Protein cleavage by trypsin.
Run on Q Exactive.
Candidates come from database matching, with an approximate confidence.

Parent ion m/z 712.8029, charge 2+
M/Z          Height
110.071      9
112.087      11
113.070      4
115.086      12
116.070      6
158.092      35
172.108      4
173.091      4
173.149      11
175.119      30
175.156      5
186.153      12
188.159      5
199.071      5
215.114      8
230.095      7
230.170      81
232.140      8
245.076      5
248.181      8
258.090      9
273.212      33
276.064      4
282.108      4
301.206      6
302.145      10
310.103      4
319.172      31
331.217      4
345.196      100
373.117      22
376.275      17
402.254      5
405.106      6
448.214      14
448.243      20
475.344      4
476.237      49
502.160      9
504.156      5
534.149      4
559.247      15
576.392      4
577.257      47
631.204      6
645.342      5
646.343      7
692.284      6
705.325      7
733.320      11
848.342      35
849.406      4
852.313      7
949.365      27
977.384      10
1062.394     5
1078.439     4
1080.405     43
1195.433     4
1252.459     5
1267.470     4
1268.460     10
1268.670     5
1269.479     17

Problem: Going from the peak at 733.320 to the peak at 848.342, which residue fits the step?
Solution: Peak-to-peak difference 115.022; matches aspartate (D), residue mass 115.027.

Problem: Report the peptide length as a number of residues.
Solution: 10 amino acid residues.

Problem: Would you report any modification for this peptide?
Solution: Yes, report a TMT 6/10/11-plex tag on the N-terminus and carbamidomethylation on C4.

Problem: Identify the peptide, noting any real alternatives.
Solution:
  (tmt)-DMPC(cam)DEESGR (99%)

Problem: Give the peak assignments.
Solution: 112.09 = imm(R-NH3), 158.09 = y1-NH3, 175.12 = y1, 215.11 = y2-NH3, 230.10 = internal PC(cam)-CO, 230.17 = tag ion, 232.14 = y2, 245.08 = internal DE, 258.09 = internal PC(cam), 276.06 = internal C(cam)D, 302.15 = y3-NH3, 319.17 = y3, 345.20 = b1, 373.12 = internal PC(cam)D, 405.11 = internal C(cam)DE, 448.21 = y4, 448.24 = a2, 476.24 = b2, 502.16 = internal PC(cam)DE, 504.16 = internal MPC(cam)D, 534.15 = internal C(cam)DEE, 559.25 = y5-H2O, 577.26 = y5, 631.20 = internal PC(cam)DEE, 692.28 = y6, 705.33 = a4, 733.32 = b4, 848.34 = b5, 852.31 = y7, 949.37 = y8, 977.38 = b6, 1062.39 = y9-H2O, 1080.41 = y9

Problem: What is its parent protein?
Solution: Laminin subunit beta-3 (LAMB3, Q13751), residues 441 to 450.